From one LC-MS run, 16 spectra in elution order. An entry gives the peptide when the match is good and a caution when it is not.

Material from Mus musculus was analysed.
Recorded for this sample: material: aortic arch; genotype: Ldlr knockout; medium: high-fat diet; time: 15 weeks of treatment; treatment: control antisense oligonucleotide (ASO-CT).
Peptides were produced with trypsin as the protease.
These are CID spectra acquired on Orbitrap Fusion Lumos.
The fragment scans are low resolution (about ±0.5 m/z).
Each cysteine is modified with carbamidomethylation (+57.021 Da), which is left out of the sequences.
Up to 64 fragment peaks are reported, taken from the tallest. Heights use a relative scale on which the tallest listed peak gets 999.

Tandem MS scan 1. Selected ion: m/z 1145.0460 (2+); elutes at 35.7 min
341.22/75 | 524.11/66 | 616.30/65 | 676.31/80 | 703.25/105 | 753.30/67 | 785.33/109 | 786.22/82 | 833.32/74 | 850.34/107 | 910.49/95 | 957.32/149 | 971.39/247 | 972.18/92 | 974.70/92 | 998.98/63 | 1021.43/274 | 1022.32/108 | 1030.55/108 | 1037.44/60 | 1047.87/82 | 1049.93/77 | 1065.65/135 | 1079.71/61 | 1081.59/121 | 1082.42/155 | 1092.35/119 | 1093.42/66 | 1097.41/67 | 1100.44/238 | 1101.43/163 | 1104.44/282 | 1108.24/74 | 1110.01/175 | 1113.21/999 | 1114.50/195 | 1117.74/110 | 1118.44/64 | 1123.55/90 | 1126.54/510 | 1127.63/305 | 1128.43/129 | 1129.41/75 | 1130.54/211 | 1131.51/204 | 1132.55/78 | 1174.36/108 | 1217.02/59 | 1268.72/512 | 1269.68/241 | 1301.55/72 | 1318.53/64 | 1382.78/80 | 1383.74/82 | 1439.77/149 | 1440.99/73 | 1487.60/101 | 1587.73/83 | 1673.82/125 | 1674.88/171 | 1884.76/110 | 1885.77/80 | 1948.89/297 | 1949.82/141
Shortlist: {"M[+15.9949]ETTHSFGNPSISVSTQQPPK": "confident"}
Theoretical neutral mass: 2288.0743 Da
Backbone bonds with an ion: 9 of 20
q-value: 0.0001
Protein: Lipoma-preferred partner homolog (Lpp, Q8BFW7)
Ion assignments: 341.22 y3; 785.33 y7; 971.39 y9; 1268.72 y12; 1382.78 y13; 1439.77 y14; 1673.82 y16; 616.30 b5; 703.25 b6; 850.34 b7; 1021.43 b9; 1118.44 b10; 1318.53 b12; 1948.89 b18; 833.32 b7-NH3; 1100.44 b10-H2O; 1301.55 b12-NH3; 1487.60 b14-NH3; 1022.32 b9 isotope; 1269.68 y12 isotope; 1383.74 y13 isotope; 1949.82 b18 isotope

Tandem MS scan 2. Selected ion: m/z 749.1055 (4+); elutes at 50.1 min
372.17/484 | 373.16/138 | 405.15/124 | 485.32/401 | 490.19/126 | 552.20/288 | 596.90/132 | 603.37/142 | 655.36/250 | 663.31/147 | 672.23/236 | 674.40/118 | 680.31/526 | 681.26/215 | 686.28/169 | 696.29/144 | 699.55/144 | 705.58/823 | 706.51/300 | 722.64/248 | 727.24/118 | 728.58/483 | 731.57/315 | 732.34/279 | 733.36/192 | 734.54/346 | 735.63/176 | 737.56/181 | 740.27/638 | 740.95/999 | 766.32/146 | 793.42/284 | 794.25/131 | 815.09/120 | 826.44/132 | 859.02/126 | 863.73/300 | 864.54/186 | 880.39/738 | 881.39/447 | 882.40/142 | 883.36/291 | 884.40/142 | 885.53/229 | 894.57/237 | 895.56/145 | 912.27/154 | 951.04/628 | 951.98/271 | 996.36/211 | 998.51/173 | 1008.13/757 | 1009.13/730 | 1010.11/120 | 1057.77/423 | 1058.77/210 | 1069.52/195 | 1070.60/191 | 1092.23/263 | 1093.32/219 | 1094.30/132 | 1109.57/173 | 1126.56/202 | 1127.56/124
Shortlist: {"RQIFEPGLGM[+15.9949]EHCDTLNVSLQM[+15.9949]GSNK": "confident"}
Theoretical neutral mass: 2992.3841 Da
Backbone bonds with an ion: 9 of 25
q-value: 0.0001
Protein: Calponin-1 (Cnn1, Q08091)
Ion assignments: 405.15 y4; 552.20 y5; 680.31 y6; 793.42 y7; 880.39 y8; 674.40 b5; 894.57 b15^2+; 951.04 b16^2+; 1008.13 b17^2+; 1057.77 b18^2+; 705.58 b18^3+; 734.54 b19^3+; 863.73 b22^3+; 663.31 y6-NH3; 885.53 b15-H2O^2+; 998.51 b9 or y17^2+; 681.26 y6 isotope; 794.25 y7 isotope; 881.39 y8 isotope

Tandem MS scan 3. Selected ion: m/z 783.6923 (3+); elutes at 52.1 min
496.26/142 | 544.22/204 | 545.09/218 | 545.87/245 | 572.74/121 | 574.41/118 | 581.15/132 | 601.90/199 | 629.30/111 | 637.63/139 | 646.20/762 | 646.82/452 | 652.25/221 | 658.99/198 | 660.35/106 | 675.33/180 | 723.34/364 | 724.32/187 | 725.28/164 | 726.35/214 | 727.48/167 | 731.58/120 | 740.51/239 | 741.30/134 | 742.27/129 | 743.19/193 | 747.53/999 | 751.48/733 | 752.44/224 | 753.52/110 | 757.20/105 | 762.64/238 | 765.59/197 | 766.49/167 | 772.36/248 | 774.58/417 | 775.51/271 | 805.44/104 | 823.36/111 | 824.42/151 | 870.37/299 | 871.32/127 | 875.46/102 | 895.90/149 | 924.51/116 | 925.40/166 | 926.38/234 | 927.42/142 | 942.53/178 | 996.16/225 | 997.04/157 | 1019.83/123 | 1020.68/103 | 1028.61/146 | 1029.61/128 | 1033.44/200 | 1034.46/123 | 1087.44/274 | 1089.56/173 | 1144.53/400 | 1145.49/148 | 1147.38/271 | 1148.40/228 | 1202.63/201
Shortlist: {"FPNRLNM[+15.9949]EAINYM[+15.9949]AADGDFK": "confident"}
Theoretical neutral mass: 2348.0566 Da
Backbone bonds with an ion: 9 of 19
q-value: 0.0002
Protein: Galectin-1 (Lgals1, P16045)
Ion assignments: 652.25 y6; 723.34 y7; 870.37 y8; 1033.44 y9; 1147.38 y10; 574.41 y10^2+; 996.16 y17^2+; 1089.56 b9; 1202.63 b10; 601.90 b10^2+; 658.99 b11^2+; 740.51 b12^2+; 942.53 b16^2+; 1028.61 b18^2+; 724.32 y7 isotope; 871.32 y8 isotope; 1034.46 y9 isotope; 1148.40 y10 isotope

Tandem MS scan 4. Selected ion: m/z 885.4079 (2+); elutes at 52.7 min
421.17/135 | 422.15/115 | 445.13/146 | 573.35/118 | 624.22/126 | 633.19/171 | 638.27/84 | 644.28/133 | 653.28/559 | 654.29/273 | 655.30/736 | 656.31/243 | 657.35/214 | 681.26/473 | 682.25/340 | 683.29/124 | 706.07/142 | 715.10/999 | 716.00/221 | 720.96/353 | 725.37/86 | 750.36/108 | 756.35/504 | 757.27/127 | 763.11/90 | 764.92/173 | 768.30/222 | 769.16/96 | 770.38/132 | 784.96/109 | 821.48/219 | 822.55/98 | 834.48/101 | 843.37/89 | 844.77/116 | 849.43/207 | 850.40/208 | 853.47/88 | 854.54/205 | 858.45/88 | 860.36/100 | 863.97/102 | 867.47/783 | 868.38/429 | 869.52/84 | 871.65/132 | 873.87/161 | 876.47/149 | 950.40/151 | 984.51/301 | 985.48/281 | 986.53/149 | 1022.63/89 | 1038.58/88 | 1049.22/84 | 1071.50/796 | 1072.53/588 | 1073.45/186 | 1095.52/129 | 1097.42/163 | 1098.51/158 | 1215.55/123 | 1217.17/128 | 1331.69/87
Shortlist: {"EPDPPYSVETPYGYR": "fairly confident"}
Theoretical neutral mass: 1768.7944 Da
Backbone bonds with an ion: 6 of 14
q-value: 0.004
Protein: KN motif and ankyrin repeat domain-containing protein 2 (Kank2, Q8BX02)
Ion assignments: 655.30 y5; 756.35 y6; 984.51 y8; 1071.50 y9; 1331.69 y11; 715.10 y12^2+; 638.27 y5-NH3; 421.17 b4-H2O; 681.26 b6-H2O; 768.30 b7-H2O; 1097.42 b10-H2O; 876.47 precursor-H2O^2+; 656.31 y5 isotope; 757.27 y6 isotope; 769.16 b7-H2O isotope; 1072.53 y9 isotope

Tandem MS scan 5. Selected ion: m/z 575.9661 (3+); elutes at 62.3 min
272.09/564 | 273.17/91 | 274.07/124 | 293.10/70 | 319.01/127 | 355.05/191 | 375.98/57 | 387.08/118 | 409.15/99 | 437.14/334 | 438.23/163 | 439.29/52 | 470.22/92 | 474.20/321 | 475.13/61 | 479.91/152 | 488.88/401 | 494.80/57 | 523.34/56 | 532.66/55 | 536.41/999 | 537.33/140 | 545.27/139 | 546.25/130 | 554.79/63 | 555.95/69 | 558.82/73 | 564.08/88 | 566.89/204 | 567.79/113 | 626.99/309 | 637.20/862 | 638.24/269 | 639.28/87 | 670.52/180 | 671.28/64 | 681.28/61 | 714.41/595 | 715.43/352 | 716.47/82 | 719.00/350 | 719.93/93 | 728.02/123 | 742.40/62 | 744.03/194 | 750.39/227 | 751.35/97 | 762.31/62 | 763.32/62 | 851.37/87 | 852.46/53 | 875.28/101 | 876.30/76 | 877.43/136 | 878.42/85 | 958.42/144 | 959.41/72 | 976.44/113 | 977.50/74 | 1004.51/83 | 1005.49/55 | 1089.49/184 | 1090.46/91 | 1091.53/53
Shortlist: {"FTGSIQQLTIYSDPR": "confident"}
Theoretical neutral mass: 1724.8733 Da
Backbone bonds with an ion: 7 of 14
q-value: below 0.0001
Protein: Collagen alpha-1(XV) chain (Col15a1, O35206)
Ion assignments: 272.09 y2; 387.08 y3; 474.20 y4; 637.20 y5; 750.39 y6; 851.37 y7; 762.31 b7; 875.28 b8; 976.44 b9; 488.88 b9^2+; 1089.49 b10; 545.27 b10^2+; 626.99 b11^2+; 670.52 b12^2+; 728.02 b13^2+; 958.42 b9-H2O; 479.91 b9-H2O^2+; 536.41 b10-H2O^2+; 719.00 b13-H2O^2+; 475.13 y4 isotope; 638.24 y5 isotope; 751.35 y6 isotope; 852.46 y7 isotope; 977.50 b9 isotope; 1090.46 b10 isotope

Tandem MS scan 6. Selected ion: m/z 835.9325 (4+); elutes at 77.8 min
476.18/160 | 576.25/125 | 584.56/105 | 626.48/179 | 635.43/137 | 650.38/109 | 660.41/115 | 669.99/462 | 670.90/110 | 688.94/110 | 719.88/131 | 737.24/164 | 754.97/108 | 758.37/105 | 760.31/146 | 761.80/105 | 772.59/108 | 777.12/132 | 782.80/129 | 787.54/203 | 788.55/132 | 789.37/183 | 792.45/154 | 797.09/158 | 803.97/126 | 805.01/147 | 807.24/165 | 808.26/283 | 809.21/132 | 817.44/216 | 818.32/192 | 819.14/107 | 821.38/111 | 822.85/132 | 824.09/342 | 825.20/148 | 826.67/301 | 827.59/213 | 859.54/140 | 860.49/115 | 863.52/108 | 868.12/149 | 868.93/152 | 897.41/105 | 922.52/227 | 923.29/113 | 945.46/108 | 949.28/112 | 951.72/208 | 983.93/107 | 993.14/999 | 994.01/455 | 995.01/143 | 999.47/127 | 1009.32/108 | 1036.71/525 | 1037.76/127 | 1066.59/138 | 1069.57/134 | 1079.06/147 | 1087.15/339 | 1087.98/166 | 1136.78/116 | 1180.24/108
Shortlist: {"VTQGPVSATVEVTSPTGFVQSHVLEDVSQSVR": "tentative"}
Ion assignments: 576.25 y5; 993.14 y18^2+; 1036.71 y19^2+; 1087.15 y20^2+; 1136.78 y21^2+; 1069.57 b11; 922.52 b10-H2O

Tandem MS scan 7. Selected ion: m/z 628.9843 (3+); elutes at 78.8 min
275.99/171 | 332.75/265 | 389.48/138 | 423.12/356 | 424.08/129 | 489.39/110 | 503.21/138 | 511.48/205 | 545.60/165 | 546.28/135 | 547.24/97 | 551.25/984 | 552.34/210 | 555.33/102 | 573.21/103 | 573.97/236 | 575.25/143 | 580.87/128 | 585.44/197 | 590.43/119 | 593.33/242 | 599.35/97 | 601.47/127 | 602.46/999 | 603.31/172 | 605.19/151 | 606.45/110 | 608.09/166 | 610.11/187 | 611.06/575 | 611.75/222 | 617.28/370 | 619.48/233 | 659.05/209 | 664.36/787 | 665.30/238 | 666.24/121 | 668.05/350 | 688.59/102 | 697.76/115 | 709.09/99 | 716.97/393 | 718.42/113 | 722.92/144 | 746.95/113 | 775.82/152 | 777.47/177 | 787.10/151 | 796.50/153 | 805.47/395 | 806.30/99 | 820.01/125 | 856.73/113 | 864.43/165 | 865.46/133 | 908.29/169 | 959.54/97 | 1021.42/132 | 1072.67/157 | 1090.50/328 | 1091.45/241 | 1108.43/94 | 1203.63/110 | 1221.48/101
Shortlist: {"QSFELTSDLSILQM[+15.9949]TR": "confident"}
Theoretical neutral mass: 1883.9299 Da
Backbone bonds with an ion: 10 of 15
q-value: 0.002
Protein: Sarcolemmal membrane-associated protein (Slmap, Q3URD3)
Ion assignments: 423.12 y3; 551.25 y4; 664.36 y5; 332.75 y5^2+; 777.47 y6; 864.43 y7; 489.39 y8^2+; 590.43 y10^2+; 697.76 y12^2+; 605.19 b5; 908.29 b8; 1021.42 b9; 511.48 b9^2+; 1108.43 b10; 1221.48 b11; 611.06 b11^2+; 668.05 b12^2+; 805.47 b14^2+; 1090.50 b10-H2O; 602.46 b11-H2O^2+; 659.05 b12-H2O^2+; 796.50 b14-H2O^2+; 275.99 y2 or y4^2+; 424.08 y3 isotope; 552.34 y4 isotope; 665.30 y5 isotope; 1091.45 b10-H2O isotope

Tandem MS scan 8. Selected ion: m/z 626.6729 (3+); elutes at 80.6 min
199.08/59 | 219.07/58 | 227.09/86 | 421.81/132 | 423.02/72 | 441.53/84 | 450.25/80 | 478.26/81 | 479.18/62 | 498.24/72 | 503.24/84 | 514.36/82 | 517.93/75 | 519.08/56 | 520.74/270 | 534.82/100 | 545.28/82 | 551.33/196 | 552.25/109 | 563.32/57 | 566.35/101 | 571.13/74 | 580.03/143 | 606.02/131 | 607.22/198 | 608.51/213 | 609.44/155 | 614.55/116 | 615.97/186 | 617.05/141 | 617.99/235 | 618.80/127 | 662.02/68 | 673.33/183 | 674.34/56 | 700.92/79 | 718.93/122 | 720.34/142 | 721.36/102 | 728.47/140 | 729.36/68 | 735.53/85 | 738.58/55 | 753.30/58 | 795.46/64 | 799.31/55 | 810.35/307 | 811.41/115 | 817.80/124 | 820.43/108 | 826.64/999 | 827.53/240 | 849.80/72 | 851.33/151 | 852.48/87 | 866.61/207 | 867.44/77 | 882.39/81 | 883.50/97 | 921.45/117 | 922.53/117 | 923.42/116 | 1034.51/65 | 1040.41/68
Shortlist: {"LIPVPANSYLGFSIDSGK": "fairly confident"}
Theoretical neutral mass: 1876.9935 Da
Backbone bonds with an ion: 6 of 17
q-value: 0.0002
Protein: Isoform Alpha-7X1A of Integrin alpha-7 (Itga7, Q61738-2)
Ion assignments: 753.30 y7; 810.35 y8; 728.47 y14^2+; 826.64 y16^2+; 227.09 b2; 478.26 b9^2+; 866.61 b17^2+; 199.08 a2; 534.82 b10^2+ or y10-H2O^2+; 811.41 y8 isotope

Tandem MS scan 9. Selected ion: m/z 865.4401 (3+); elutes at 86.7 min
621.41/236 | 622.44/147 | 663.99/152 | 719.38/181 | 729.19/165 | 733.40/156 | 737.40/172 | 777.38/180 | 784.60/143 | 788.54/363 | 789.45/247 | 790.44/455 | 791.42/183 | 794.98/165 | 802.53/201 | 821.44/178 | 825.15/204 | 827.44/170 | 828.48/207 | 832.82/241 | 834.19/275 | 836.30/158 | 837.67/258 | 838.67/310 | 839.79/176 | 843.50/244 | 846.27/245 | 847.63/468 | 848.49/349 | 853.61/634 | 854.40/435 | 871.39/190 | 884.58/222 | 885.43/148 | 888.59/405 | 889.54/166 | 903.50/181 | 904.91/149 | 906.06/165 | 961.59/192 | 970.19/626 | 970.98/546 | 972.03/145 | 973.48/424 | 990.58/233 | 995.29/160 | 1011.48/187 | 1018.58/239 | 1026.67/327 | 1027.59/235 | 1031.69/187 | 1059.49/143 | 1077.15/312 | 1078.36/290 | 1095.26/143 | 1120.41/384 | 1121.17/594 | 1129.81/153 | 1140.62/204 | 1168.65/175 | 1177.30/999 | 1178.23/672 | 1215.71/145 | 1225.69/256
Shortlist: {"QIISTLYAETSHMESLGTSILGDK": "fairly confident"}
Theoretical neutral mass: 2593.2945 Da
Backbone bonds with an ion: 10 of 23
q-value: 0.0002
Protein: Versican core protein (Vcan, Q62059)
Ion assignments: 733.40 y7; 790.44 y8; 903.50 y9; 990.58 y10; 788.54 y15^2+; 888.59 y17^2+; 970.19 y18^2+; 1026.67 y19^2+; 1077.15 y20^2+; 1177.30 y22^2+; 1120.41 y21^2+ or b10; 791.42 y8 isotope

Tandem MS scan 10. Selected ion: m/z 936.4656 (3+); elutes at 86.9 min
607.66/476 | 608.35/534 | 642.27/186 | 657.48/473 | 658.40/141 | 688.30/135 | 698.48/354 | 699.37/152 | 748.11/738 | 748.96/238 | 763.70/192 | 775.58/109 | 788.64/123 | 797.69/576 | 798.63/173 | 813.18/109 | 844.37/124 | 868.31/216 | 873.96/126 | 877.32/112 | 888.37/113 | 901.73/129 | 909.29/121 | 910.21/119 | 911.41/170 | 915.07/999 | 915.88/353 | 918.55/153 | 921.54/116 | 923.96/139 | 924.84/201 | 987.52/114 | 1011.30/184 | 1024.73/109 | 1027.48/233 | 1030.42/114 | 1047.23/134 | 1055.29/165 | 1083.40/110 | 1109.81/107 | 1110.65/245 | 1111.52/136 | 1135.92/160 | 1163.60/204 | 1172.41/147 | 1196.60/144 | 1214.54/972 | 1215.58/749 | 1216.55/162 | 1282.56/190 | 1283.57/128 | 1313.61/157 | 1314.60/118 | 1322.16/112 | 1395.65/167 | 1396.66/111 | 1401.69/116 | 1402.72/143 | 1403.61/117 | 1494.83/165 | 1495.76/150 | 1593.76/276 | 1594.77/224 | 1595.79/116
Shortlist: {"AFSIDDTGTFQVIVVPSGSDEGPALER": "fairly confident"}
Theoretical neutral mass: 2806.3661 Da
Backbone bonds with an ion: 7 of 26
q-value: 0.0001
Protein: Collagen alpha-6(VI) chain (Col6a6, Q8C6K9)
Ion assignments: 642.27 y6; 1030.42 y10; 1214.54 y12; 607.66 y12^2+; 1313.61 y13; 657.48 y13^2+; 763.70 y15^2+; 813.18 y16^2+; 1282.56 b12; 1395.65 b13; 698.48 b13^2+; 1494.83 b14; 748.11 b14^2+; 1593.76 b15; 797.69 b15^2+; 1083.40 b21^2+; 1027.48 a10; 1215.58 y12 isotope; 1283.57 b12 isotope; 1314.60 y13 isotope; 1396.66 b13 isotope; 1495.76 b14 isotope; 1594.77 b15 isotope

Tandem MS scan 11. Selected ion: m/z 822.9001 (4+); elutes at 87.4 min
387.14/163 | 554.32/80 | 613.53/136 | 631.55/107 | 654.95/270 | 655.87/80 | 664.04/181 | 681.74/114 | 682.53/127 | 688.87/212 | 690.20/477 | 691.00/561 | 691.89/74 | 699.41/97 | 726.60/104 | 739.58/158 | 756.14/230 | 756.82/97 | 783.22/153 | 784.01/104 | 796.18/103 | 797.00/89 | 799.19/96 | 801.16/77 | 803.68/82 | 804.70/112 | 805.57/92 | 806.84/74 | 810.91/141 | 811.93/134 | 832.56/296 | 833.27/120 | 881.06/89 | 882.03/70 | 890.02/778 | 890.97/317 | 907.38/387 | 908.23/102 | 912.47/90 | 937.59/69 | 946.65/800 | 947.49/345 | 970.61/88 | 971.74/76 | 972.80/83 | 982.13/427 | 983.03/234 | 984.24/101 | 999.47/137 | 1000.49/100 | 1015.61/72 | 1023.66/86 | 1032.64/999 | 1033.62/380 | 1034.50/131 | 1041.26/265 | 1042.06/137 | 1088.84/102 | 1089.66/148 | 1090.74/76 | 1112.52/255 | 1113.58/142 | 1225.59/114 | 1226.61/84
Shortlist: {"AAIANLCIGDLITAIDGEDTSSM[+15.9949]THLEAQNK": "fairly confident"}
Theoretical neutral mass: 3287.5650 Da
Backbone bonds with an ion: 9 of 30
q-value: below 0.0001
Protein: PDZ and LIM domain protein 1 (Pdlim1, O70400)
Ion assignments: 739.58 y13^2+; 832.56 y15^2+; 890.02 y16^2+; 946.65 y17^2+; 982.13 y18^2+; 1032.64 y19^2+; 688.87 y19^3+; 726.60 y20^3+; 554.32 b6; 999.47 b10; 1112.52 b11; 756.14 b15^2+; 937.59 y17-H2O^2+; 631.55 y17^3+ or y11^2+; 1225.59 b12 or b24^2+; 1000.49 b10 isotope; 1113.58 b11 isotope

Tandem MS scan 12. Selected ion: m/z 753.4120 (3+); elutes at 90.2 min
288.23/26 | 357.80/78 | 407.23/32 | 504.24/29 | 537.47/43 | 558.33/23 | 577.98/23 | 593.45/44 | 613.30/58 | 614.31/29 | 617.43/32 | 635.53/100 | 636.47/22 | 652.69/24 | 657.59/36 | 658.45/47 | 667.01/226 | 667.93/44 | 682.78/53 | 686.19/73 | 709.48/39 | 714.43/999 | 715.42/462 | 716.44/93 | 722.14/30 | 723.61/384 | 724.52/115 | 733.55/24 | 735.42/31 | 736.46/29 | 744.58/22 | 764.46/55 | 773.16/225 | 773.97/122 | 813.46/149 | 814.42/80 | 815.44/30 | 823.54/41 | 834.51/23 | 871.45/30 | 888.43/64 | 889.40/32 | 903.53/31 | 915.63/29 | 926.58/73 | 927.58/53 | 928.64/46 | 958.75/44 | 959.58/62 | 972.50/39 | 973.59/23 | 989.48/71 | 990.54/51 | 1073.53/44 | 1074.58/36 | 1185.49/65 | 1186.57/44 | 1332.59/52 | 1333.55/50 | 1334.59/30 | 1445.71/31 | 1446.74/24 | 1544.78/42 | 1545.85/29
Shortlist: {"ALQEGNFQTPVFIVPLTDLR": "confident"}
Theoretical neutral mass: 2257.2107 Da
Backbone bonds with an ion: 10 of 19
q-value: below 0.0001
Protein: Apolipoprotein B-100 (Apob, E9Q414)
Ion assignments: 288.23 y2; 504.24 y4; 617.43 y5; 714.43 y6; 357.80 y6^2+; 813.46 y7; 407.23 y7^2+; 926.58 y8; 537.47 y9^2+; 635.53 y11^2+; 823.54 y14^2+; 613.30 b6; 888.43 b8; 989.48 b9; 593.45 b11^2+; 1332.59 b12; 667.01 b12^2+; 1445.71 b13; 723.61 b13^2+; 1544.78 b14; 773.16 b14^2+; 972.50 b9-NH3; 614.31 b6 isotope; 715.42 y6 isotope; 889.40 b8 isotope; 927.58 y8 isotope; 990.54 b9 isotope; 1333.55 b12 isotope; 1446.74 b13 isotope; 1545.85 b14 isotope

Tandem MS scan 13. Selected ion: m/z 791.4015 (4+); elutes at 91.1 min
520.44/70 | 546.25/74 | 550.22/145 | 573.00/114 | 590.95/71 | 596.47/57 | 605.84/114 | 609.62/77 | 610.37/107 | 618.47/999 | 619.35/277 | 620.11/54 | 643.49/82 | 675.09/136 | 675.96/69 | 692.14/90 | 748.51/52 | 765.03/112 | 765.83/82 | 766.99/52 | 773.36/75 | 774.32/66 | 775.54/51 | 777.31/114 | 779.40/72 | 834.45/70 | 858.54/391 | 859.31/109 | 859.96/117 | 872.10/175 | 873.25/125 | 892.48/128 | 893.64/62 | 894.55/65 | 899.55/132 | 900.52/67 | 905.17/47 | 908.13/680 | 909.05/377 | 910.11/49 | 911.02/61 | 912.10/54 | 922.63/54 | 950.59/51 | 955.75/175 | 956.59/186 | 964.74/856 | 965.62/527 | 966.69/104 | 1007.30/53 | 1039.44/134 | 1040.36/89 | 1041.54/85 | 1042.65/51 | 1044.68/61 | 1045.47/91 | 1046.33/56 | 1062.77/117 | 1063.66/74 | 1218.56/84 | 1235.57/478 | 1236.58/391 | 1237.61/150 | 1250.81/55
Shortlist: {"FDGILGMGYPHISVNNVLPVFDNLM[+15.9949]QQK": "fairly confident"}
Theoretical neutral mass: 3161.5678 Da
Backbone bonds with an ion: 9 of 27
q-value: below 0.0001
Ion assignments: 550.22 y4; 777.31 y6; 892.48 y7; 1039.44 y8; 1235.57 y10; 618.47 y10^2+; 675.09 y11^2+; 546.25 b5; 858.54 b16^2+; 908.13 b17^2+; 964.74 b18^2+; 1062.77 b20^2+; 1250.81 b23^2+; 1218.56 y10-NH3; 773.36 b8-H2O; 893.64 y7 isotope; 1040.36 y8 isotope; 1236.58 y10 isotope

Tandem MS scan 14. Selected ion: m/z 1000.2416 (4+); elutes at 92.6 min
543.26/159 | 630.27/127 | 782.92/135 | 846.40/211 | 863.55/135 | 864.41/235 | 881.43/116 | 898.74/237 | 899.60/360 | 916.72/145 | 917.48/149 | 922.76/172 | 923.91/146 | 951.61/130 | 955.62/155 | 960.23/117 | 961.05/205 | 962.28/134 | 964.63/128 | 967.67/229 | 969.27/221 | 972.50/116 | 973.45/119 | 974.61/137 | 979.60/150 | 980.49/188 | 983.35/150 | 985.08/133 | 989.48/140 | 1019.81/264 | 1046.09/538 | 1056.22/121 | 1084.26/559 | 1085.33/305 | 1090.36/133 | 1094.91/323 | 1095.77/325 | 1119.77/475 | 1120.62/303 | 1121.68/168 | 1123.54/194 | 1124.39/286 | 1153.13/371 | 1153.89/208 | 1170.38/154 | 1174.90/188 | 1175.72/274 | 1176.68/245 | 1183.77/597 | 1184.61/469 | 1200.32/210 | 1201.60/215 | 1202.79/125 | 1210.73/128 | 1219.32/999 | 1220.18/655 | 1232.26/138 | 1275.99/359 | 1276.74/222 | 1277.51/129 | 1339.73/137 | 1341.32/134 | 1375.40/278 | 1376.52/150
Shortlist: {"AAEEAASSFSGLQAQLAQAEQLAQSLQETAHQEQDALK": "confident"}
Theoretical neutral mass: 3996.9301 Da
Backbone bonds with an ion: 13 of 37
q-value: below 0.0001
Protein: FYVE and coiled-coil domain-containing protein 1 (Fyco1, Q8VDC1)
Ion assignments: 863.55 y15^2+; 955.62 y17^2+; 1084.26 y19^2+; 1119.77 y20^2+; 1183.77 y21^2+; 1219.32 y22^2+; 1275.99 y23^2+; 1339.73 y24^2+; 1375.40 y25^2+; 1094.91 y30^3+; 543.26 b6; 630.27 b7; 864.41 b9; 916.72 b19^2+; 846.40 b9-H2O; 1123.54 y10-NH3 or y31^3+

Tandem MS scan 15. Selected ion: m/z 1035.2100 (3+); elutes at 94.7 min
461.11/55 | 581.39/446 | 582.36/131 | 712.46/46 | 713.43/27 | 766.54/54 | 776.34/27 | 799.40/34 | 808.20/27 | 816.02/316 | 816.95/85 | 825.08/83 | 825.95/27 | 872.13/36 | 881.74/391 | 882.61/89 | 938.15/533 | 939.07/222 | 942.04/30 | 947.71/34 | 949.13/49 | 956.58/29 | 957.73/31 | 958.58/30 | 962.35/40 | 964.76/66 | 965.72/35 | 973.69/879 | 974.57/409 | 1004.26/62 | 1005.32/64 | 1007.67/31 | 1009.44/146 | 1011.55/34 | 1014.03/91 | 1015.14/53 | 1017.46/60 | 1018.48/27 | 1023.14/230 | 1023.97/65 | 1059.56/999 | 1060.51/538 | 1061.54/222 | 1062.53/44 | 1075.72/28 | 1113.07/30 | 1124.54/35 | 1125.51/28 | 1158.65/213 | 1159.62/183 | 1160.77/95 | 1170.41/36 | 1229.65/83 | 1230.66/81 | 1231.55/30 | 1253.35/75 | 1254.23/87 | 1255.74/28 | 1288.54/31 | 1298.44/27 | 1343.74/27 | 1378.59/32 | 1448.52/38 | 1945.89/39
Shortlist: {"AVLTM[+15.9949]DETGTEAAAATVLLAVPYSMPPIVR": "fairly confident"}
Theoretical neutral mass: 3102.5981 Da
Backbone bonds with an ion: 10 of 29
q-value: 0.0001
Protein: Serine (or cysteine) peptidase inhibitor, clade A, member 1C (Serpina1c, A0A0R4J0X5)
Ion assignments: 581.39 y5; 712.46 y6; 799.40 y7; 1059.56 y9; 1158.65 y10; 1229.65 y11; 776.34 b7; 1448.52 b15; 825.08 b17^2+; 881.74 b18^2+; 938.15 b19^2+; 1945.89 b20; 973.69 b20^2+; 1023.14 b21^2+; 1017.46 b10-H2O; 1288.54 b13-H2O; 766.54 b16-H2O^2+; 816.02 b17-H2O^2+; 1014.03 b21-H2O^2+; 1253.35 b25-H2O^2+; 582.36 y5 isotope; 713.43 y6 isotope; 1018.48 b10-H2O isotope; 1060.51 y9 isotope; 1159.62 y10 isotope; 1230.66 y11 isotope

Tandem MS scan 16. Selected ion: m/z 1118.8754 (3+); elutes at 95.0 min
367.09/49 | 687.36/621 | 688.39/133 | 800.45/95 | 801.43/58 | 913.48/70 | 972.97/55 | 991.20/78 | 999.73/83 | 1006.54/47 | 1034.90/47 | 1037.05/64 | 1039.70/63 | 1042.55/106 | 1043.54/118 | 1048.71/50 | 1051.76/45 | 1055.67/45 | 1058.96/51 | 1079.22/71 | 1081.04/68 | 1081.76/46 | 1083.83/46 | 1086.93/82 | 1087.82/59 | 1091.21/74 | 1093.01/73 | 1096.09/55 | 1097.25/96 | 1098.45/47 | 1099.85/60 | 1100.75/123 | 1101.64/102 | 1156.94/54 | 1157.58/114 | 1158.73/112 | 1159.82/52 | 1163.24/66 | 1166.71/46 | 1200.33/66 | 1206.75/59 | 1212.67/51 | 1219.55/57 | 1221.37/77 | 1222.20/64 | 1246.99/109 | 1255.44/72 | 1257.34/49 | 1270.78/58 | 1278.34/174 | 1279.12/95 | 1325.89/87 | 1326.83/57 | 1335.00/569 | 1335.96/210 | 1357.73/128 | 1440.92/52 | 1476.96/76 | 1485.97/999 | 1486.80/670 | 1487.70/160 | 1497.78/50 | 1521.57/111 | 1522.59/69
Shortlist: {"DPTAPCSLTDALDHFQVESLDELIPNDLTK": "fairly confident"}
Theoretical neutral mass: 3353.5973 Da
Backbone bonds with an ion: 13 of 29
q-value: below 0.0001
Protein: Fibronectin type III domain-containing protein 1 (Fndc1, A0A6I8MWX0)
Ion assignments: 687.36 y6; 800.45 y7; 913.48 y8; 1042.55 y9; 1157.58 y10; 1270.78 y11; 1357.73 y12; 1486.80 y13; 1206.75 y21^2+; 1257.34 y22^2+; 1485.97 y26^2+; 1521.57 y27^2+; 1156.94 b21^2+; 1278.34 b23^2+; 1335.00 b24^2+; 1497.78 b27^2+; 367.09 b4-H2O; 1212.67 b22-H2O^2+; 1325.89 b24-H2O^2+; 999.73 y17^2+ or b18^2+; 688.39 y6 isotope; 801.43 y7 isotope; 1487.70 y13 isotope